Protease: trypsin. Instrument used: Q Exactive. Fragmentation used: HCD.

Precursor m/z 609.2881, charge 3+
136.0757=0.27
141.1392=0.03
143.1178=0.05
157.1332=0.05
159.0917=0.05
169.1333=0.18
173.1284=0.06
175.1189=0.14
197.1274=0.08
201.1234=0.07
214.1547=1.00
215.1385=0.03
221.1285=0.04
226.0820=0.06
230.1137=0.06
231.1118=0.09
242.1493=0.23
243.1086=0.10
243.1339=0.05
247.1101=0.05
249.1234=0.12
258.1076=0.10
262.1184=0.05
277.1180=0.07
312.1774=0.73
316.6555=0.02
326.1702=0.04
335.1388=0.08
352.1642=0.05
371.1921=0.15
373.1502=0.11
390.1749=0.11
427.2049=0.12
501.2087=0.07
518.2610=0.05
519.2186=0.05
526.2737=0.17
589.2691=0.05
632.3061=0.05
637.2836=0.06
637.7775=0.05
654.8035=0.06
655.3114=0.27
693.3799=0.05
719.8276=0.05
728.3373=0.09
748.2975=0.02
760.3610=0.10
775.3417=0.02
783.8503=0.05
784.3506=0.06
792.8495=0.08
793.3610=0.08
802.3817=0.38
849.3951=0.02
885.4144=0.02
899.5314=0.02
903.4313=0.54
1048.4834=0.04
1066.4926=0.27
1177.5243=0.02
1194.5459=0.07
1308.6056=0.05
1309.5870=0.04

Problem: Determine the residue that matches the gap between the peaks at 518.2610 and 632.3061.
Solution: The gap is 114.0451, which matches asparagine (N), residue mass 114.0429.

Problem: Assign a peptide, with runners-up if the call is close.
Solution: [+57.0215]-ALEFNQYTFEVDHR [90%]

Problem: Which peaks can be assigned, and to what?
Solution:
y1 175.1189
y2 312.1774
y3 427.2049
y4 526.2737
y5 655.3114
y6 802.3817
y7 903.4313
y8 1066.4926
y9 1194.5459
y10 1308.6056
y10(2+) 654.8035
y11(2+) 728.3373
y12(2+) 792.8495
y13(2+) 849.3951
b2 242.1493
b3 371.1921
b4 518.2610
b5 632.3061
b6 760.3610
y7-18 885.4144
y8-18 1048.4834
y9-17 1177.5243
y9-17(2+) 589.2691
y11-17(2+) 719.8276
y12-18(2+) 783.8503
y12-17(2+) 784.3506
a2 214.1547
LE-28 internal 215.1385
TF-28 internal 221.1285
TF-18 internal 231.1118
NQ internal 243.1086
LE internal 243.1339
TF internal 249.1234
FN internal 262.1184
EF internal 277.1180
VDH internal 352.1642
FNQ internal 390.1749
EFNQ internal 519.2186
Y immonium 136.0757

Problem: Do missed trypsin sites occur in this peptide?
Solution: None present.

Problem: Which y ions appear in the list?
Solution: y1, y2, y3, y4, y5, y6, y7, y8, y9, y10, y11, y12 and y13.